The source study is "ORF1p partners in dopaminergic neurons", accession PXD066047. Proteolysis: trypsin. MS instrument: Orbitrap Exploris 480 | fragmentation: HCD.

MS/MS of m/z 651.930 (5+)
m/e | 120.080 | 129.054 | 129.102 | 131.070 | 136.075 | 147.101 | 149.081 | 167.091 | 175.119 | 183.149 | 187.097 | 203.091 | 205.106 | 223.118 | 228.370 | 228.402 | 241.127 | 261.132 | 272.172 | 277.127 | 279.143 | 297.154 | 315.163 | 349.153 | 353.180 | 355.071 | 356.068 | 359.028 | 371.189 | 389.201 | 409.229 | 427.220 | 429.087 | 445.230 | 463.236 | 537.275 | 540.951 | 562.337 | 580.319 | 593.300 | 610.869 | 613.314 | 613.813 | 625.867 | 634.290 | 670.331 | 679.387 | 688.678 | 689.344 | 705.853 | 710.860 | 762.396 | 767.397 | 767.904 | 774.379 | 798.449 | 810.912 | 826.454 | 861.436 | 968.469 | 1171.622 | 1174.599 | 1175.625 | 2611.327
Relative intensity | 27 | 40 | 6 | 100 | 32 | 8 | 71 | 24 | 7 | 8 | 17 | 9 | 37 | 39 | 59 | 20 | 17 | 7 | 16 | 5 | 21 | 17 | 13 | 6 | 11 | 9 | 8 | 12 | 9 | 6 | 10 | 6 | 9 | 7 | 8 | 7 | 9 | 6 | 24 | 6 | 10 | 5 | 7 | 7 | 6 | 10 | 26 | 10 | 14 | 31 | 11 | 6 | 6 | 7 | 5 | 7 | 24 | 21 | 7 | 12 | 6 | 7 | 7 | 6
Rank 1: RTPPAGVFYQGWSATPITN(deam)GALGHDIHHPR isolated at M+1
Chance of being right: 0.85
Alternative assignments: none
Formula: C147H216N44O41
Explained intensity: 20%
Precursor neutral mass: 3254.614 Da (M+1 peak)
Interpreted peaks: 120.080 (imm. F); 136.075 (imm. Y); 175.119 (y1); 241.127 (b2-NH3); 272.172 (y2); 409.229 (y3); 580.319 (b6); 679.387 (b7); 826.454 (b8); 968.469 (y8); 1174.599 (b11)